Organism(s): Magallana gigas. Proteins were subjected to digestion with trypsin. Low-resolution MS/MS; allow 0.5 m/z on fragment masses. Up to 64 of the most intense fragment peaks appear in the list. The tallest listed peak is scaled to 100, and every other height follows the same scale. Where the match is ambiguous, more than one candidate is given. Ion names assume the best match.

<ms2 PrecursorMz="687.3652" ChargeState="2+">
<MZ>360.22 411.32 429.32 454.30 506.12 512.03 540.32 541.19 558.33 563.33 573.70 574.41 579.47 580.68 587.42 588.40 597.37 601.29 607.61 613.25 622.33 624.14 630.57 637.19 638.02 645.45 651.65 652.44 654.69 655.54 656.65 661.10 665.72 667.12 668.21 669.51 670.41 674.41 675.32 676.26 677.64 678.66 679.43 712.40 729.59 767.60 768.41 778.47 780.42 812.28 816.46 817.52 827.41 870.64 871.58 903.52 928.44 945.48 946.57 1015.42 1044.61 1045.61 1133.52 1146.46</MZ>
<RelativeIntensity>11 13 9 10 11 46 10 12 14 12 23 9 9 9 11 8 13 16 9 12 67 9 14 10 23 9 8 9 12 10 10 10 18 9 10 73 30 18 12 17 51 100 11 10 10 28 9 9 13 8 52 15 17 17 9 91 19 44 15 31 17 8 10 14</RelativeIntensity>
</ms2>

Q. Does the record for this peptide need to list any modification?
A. Negative.

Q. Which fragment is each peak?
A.
- y5, 601.29
- y7 +SQ, 816.46
- y8 +E, 945.48
- y9 +V, 1044.61
- y10++ +I, 579.47
- b4, 429.32
- b5 +E, 558.33
- b6 +S, 645.45
- y6-NH3, 712.40
- y8-NH3, 928.44
- b4-H2O, 411.32
- b5-H2O, 540.32
- prec-H2O++, 678.66
- y7 13C, 817.52
- y8 13C, 946.57
- y9 13C, 1045.61

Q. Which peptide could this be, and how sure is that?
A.
1) ESIVESQNNILK	confident

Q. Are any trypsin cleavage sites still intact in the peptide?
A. It has none.

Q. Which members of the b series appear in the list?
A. b4, b5 and b6.